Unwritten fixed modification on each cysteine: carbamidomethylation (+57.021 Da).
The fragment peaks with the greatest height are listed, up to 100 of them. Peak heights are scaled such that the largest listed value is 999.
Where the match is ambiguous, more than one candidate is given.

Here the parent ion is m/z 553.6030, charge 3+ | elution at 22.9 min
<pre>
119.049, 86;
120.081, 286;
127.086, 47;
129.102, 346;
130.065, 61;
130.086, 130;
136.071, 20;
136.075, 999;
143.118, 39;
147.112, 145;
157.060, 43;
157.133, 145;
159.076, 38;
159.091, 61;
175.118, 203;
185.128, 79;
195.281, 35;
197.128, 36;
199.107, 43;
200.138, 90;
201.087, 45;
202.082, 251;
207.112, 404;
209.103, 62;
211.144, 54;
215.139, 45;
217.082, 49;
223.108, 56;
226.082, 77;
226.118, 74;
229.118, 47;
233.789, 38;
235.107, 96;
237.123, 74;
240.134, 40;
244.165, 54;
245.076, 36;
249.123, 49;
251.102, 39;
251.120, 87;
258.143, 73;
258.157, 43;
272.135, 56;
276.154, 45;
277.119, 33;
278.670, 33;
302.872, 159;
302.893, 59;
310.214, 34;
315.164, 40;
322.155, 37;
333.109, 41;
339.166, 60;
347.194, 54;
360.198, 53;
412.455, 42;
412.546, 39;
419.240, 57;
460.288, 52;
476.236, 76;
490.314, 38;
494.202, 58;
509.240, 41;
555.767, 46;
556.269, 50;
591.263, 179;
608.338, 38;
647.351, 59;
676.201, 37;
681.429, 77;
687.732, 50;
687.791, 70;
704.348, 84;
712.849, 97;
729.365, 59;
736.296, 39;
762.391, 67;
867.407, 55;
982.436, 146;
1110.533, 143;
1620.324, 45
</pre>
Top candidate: AYSNIKDYIDEAEK - very high
Elemental formula: C73H111N17O27
Mass error: +2.2 ppm
Explained intensity: 45%
Bonds covered: 10 of 13
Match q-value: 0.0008
Precursor neutral mass: 1657.787 Da
Explained peaks: y_1 at 147.112 | y_2 at 276.154 | y_3 at 347.194 | y_4 at 476.236 | y_5 at 591.263 | y_6 at 704.348 | y_7 at 867.407 | y_8 at 982.436 | y_9 at 1110.533 | y_9(2+) at 555.767 | y_12(2+) at 712.849 | b_2 at 235.107 | y_1-18 at 129.102 | y_1-17 at 130.086 | y_2-18 at 258.143 | a_2 at 207.112 | int. SNI at 315.164 | imm Y at 136.075 | y_9(2+) isotope at 556.269

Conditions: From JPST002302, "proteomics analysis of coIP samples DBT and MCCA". Organism of origin: Mus musculus. Digestion protease: trypsin. The instrument was Q Exactive, and the fragmentation method was HCD.